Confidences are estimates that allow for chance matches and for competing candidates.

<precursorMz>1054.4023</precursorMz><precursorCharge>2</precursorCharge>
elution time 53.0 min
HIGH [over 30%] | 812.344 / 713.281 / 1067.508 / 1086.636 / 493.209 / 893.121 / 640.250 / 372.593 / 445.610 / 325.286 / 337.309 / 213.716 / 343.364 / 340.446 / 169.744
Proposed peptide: MC[+57.0215]DGC[+57.0215]C[+57.0215]QEAAIVGYC[+57.0215]DAK
Posterior probability: 60%
Neutral mass: 2106.790 Da
Annotation:
493.209 → y4
713.281 → y6
1067.508 → y10

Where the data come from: Species: Homo sapiens. Recorded for this sample: material: retinal pigment epithelium, organelle-enriched fraction; clinical group: early AMD (Minnesota Grading System stage 2). The digestion used trypsin. The instrument in this experiment was Orbitrap Fusion Lumos.